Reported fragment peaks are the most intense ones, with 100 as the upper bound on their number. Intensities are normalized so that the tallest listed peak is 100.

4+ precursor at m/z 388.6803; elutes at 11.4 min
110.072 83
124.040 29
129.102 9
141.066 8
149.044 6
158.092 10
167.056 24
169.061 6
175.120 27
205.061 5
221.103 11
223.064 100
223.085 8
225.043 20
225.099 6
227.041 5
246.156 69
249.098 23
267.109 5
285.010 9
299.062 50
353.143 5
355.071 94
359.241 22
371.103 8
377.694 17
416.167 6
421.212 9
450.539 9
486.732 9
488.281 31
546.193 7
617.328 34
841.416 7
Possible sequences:
#1 NAQHEMSHEEIAR (confidence 99%)
Formula: C62H98N22O23S; Monoisotopic mass: 1550.6896 Da; Cleavages seen: 8 of 12; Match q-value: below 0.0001; Neutral mass: 1550.692 Da; Residues whose order the peaks leave open: N1-E5
Fragment ions: 175.120 y1 | 246.156 y2 | 359.241 y3 | 488.281 y4 | 617.328 y5 | 377.694 y6++ | 841.416 y7 | 421.212 y7++ | 486.732 y8++ | 169.061 b2-NH3 | 158.092 a2 | 225.099 int(SH) | 249.098 int(HE-H2O) | 267.109 int(HE) | 110.072 immonium H

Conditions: Organism of origin: Paracoccus denitrificans PD1222. Experimental condition: strain: PD1222; material: cells; time: mid-exponential phase; extract: SDS lysate, tryptic peptides (SP3). Protease for the digest: trypsin. The data come from Q Exactive.